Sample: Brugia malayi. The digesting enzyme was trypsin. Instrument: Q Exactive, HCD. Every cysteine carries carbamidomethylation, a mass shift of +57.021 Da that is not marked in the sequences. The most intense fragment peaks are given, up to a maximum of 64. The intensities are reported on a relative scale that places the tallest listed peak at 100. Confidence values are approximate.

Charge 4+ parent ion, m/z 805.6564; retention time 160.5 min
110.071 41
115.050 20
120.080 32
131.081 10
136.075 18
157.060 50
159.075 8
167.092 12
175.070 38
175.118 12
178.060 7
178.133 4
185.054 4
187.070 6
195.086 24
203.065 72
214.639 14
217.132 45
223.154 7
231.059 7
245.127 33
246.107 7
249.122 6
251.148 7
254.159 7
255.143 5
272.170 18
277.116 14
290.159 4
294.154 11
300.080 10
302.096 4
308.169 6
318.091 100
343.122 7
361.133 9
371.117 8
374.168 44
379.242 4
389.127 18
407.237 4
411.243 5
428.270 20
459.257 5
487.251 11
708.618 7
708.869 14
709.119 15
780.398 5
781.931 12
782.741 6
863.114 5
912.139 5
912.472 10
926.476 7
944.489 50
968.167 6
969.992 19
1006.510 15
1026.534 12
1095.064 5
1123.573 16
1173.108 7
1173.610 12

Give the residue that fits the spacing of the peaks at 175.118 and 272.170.
The match is proline (P): gap 97.052, residue mass 97.053.

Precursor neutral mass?
Computed: 3218.596 Da. Method: (m/z − 1.00728) × 4.

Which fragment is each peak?
y1 +R = 175.118; y2 +P = 272.170; y3 +R = 428.270; y3^2+ = 214.639; y13^2+ = 781.931; y16^2+ +SSD = 926.476; y17^2+ +S = 969.992; y18^2+ +L = 1026.534; y19^2+ +H = 1095.064; y20^2+ +G = 1123.573; y21^2+ +V = 1173.108; y23^3+ +EI = 863.114; y24^3+ +F = 912.139; y25^3+ +P = 944.489; y26^3+ +A = 968.167; y27^3+ +D = 1006.510; b2 +SD = 203.065; b3 +D = 318.091; b4 +A = 389.127; y2-18 = 254.159; y2-17 = 255.143; y3-17 = 411.243; b2-18 = 185.054; b3-18 = 300.080; b4-18 = 371.117; a2 = 175.070; a4 = 361.133; int(DA-28) = 159.075; int(GH-28) = 167.092; int(DA) = 187.070; int(GH) = 195.086; int(PF-28) = 217.132; int(HL-28) = 223.154; int(DD) = 231.059; int(PF) = 245.127; int(FE-28) = 249.122; int(HL) = 251.148; int(FE) = 277.116; int(VGH) = 294.154; int(DDA) = 302.096; int(GHL) = 308.169; int(PFE) = 374.168; int(IVGH) = 407.237; int(PFEI) = 487.251; immonium H = 110.071; immonium F = 120.080; immonium Y = 136.075; y24^3+ 13C = 912.472; y21^2+ 13C = 1173.610

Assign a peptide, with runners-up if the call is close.
SDDAPFEIVGHLSSSDYFGEIALLLDRPR
P(correct): 0.99

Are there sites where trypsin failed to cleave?
There are none.

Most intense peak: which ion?
The signal at m/z 318.091 corresponds to b3, namely the first 3 residues (SDD), charge 1+.

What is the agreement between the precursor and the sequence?
Theory gives m/z 805.6544; the error is then +2.5 ppm.

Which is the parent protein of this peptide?
cAMP-dependent protein kinase regulatory subunit (Bma-kin-2, A0A0H5SCR0), residues 313 to 341.